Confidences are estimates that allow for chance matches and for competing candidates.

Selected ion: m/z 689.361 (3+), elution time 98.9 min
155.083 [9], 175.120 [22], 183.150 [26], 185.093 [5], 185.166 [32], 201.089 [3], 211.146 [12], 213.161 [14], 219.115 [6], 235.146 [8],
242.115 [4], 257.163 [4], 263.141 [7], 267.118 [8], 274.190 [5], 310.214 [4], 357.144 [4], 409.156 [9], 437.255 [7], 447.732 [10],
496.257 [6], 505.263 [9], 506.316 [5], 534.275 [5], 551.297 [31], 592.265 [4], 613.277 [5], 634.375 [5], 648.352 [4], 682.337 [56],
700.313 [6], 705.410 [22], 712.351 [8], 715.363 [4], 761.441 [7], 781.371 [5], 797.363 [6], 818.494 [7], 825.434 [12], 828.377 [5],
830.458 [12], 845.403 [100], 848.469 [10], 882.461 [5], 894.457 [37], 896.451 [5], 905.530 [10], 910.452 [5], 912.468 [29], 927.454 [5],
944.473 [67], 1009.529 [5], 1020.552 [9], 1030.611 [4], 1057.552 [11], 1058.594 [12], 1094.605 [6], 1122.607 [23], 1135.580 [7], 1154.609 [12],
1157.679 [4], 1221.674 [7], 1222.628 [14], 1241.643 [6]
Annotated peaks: 175.120 y1 +R, 274.190 y2 +V, 437.255 y3 +Y, 551.297 y4 +N, 682.337 y5 +M, 845.403 y6 +Y, 944.473 y7 +V, 1057.552 y8 +I, 1154.609 y9 +P, 1241.643 y10 +S, 927.454 y15²⁺, 213.161 b2 +IV, 712.351 b6, 825.434 b7 +L, 912.468 b8 +S, 1009.529 b9 +P, 505.263 b9²⁺, 1122.607 b10 +I, 1221.674 b11 +V, 257.163 y2-NH3, 534.275 y4-NH3, 828.377 y6-NH3, 648.352 b6-CH4SO, 761.441 b7-CH4SO, 848.469 b8-CH4SO, 894.457 b8-H2O, 447.732 b8-H2O²⁺, 496.257 b9-H2O²⁺, 1157.679 b11-CH4SO, 185.166 a2, 1094.605 a10, 183.150 internal PI-CO, 185.093 internal SP, 211.146 internal PI, 235.146 internal VY-CO, 263.141 internal VY, 310.214 internal PIV, 409.156 internal YMN
Possible identities:
- IVSM[Oxidation]H[Carbamidomethyl]ALSPIVYMNYVR	70%

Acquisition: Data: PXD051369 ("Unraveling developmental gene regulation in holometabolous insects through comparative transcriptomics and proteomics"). Organism of origin: Bombyx mori. Recorded for this sample: material: whole animal; time: egg, freshly laid (white); stage: egg. Enzyme used for proteolysis: trypsin. Precursors were fragmented using HCD; instrument: Orbitrap Exploris 480.